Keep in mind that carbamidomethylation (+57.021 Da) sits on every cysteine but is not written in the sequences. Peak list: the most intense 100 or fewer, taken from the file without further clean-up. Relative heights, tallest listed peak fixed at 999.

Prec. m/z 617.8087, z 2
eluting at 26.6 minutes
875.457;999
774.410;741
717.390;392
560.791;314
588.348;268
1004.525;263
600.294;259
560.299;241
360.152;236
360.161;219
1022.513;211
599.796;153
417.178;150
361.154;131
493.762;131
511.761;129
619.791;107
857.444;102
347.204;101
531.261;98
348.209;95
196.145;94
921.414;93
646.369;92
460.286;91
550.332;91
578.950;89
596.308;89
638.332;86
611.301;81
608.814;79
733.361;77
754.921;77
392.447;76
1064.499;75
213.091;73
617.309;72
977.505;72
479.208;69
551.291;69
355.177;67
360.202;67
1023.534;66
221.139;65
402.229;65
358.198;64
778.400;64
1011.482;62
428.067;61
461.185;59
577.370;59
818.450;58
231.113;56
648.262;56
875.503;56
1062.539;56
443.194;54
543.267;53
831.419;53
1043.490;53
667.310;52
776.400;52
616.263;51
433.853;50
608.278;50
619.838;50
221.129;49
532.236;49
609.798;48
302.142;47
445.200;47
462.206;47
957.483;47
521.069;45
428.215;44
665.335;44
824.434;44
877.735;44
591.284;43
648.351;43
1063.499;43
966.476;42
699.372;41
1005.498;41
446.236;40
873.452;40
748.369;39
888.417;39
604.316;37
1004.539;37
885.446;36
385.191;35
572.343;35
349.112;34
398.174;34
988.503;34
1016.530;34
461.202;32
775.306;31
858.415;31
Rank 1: DPFTGEQITAR
Est. probability: 99%
Chemical formula: C53H83N15O19 | Theoretical neutral mass: 1233.5990 Da | Mass error: +3.1 ppm | Explained intensity: 43% | From protein: DNA topoisomerase 1 (topA, Q578A3) | Species: Brucella abortus | Observed mass: 1233.603 Da
What each peak is: 347.20 is y3+; 360.15 is b3+; 428.22 is internal-GEQI; 443.19 is b4-H2O+; 460.29 is y4+; 461.20 is b4+; 511.76 is y9++; 532.24 is internal-PFTGE; 551.29 is y10-H2O++; 560.30 is y10++; 588.35 is y5+; 699.37 is y6-H2O+; 717.39 is y6+; 774.41 is y7+; 857.44 is y8-H2O+; 858.42 is y8-NH3+; 875.46 is y8+; 888.42 is b8+; 1004.53 is y9-H2O+; 1005.50 is y9-NH3+; 1022.51 is y9+

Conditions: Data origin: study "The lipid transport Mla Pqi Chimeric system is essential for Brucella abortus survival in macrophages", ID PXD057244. Species sampled: Brucella abortus. Conditions of this sample: material: cell lysate; extract: Strep-tag affinity pull-down of MpcA (MagStrep XT beads). Peptides were generated by digestion with trypsin. The instrument in this experiment was timsTOF Pro.